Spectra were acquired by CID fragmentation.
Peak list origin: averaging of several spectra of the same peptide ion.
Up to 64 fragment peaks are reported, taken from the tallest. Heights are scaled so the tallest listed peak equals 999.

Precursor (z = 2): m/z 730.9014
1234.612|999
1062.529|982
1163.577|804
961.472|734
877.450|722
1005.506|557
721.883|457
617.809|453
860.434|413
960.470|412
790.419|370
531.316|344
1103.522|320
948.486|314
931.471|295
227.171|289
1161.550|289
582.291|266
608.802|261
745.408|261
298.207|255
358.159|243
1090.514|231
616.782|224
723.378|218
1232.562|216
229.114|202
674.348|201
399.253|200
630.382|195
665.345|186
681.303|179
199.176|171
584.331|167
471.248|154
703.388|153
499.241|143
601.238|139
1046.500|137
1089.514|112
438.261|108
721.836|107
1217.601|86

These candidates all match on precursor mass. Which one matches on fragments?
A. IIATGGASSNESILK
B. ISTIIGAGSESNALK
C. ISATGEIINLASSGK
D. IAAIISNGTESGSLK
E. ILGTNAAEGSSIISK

Option A, IIATGGASSNESILK. Matching the b and y ions to the spectrum gives 15 for A, 1 for B, 1 for C, 1 for D and 4 for E.

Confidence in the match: 99%
Peaks accounted for: y6 = 703.388; y7 = 790.419; y8 = 877.450; y9 = 948.486; y10 = 1005.506; y11 = 1062.529; y12 = 1163.577; y12^2+ = 582.291; y13 = 1234.612; y13^2+ = 617.809; y14^2+ = 674.348; b2 = 227.171; b3 = 298.207; b4 = 399.253; b7 = 584.331; y13-H2O^2+ = 608.802; y14-H2O^2+ = 665.345; b5-H2O = 438.261; a2 = 199.176; parent-H2O^2+ = 721.883